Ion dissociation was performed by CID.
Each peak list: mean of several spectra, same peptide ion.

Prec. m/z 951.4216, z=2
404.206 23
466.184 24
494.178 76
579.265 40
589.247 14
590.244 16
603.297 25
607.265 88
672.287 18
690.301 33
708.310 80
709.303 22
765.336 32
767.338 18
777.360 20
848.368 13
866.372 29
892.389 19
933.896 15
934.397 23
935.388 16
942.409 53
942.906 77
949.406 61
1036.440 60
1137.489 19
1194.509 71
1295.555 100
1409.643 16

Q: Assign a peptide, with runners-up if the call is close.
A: SQDYLTGTSGDSSGAAQEK, 99%

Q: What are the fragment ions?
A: 404.206 [y3], 603.297 [y6], 777.360 [y8], 892.389 [y9], 949.406 [y10], 1036.440 [y11], 1137.489 [y12], 1194.509 [y13], 1295.555 [y14], 494.178 [b4], 607.265 [b5], 708.310 [b6], 765.336 [b7], 866.372 [b8], 589.247 [b5-H2O], 590.244 [b5-NH3], 690.301 [b6-H2O], 848.368 [b8-H2O], 935.388 [b9-H2O], 466.184 [a4], 579.265 [a5], 942.409 [precursor-H2O++], 942.906 [precursor-NH3++], 709.303 [b6 M+1]

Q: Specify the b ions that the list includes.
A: b4, b5, b6, b7 and b8.